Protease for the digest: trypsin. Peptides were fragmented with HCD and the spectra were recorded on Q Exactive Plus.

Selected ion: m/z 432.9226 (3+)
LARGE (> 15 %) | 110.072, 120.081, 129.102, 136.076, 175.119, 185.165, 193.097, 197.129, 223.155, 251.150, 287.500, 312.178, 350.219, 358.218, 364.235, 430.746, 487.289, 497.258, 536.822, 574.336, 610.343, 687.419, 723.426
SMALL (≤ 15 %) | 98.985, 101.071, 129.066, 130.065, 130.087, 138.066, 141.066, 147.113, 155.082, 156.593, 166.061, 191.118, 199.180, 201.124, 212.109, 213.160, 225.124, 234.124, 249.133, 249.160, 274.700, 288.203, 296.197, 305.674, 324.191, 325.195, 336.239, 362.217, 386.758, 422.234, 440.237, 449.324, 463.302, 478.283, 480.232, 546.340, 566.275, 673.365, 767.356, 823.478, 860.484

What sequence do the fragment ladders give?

Converting the precursor at m/z 432.9226 (3+) to neutral mass gives 1295.746 Da.

We read the y series from the C-terminus, starting from water plus a proton (19.018):
y1 175.119: +156.101 = R
y2 312.178: +137.059 = H
y3 440.237: +128.059 = Q
y4 497.258: +57.021 = G
y5 610.343: +113.085 = L/I
y6 723.426: +113.083 = L/I
y7 860.484: +137.058 = H
Step from the last y ion to MH+: 436.27 = a gap (residues unknown)

Reading the b ions from the N-terminus, with a proton (1.007) as the start:
b(n) 225.124: +224.117 = a gap (residues unknown)
b(n) 324.191: +99.067 = V
b(n) 574.336: +250.145 = possibly H + L/I (order not shown)
b(n) 687.419: +113.083 = L/I

Joining the ladders at b 324.191 and y 860.484: 113.09 = L/I

Partial sequence: <gap 224.117>VLHLLGQHR. L = Leu or Ile.

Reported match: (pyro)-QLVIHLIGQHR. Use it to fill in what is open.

The gap of 224.117 is (pyro)-QL, calculated 224.116.
The peptide's calculated mass is 1295.746 Da.

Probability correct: 99%
Peak annotations:
175.119  y1
312.178  y2
156.593  y2²⁺
440.237  y3
497.258  y4
249.133  y4²⁺
610.343  y5
305.674  y5²⁺
723.426  y6
362.217  y6²⁺
860.484  y7
430.746  y7²⁺
487.289  y8²⁺
325.195  y8³⁺
536.822  y9²⁺
358.218  y9³⁺
225.124  b2
324.191  b3
574.336  b5
687.419  b6
212.109  y3-NH3²⁺
480.232  y4-NH3
422.234  y7-NH3²⁺
197.129  a2
296.197  a3
546.340  a5
185.165  int LV-CO
213.160  int LV
223.155  int IH-CO
251.150  int IH
350.219  int VIH
364.235  int IHL
463.302  int LVIH
101.071  Q immonium
110.072  H immonium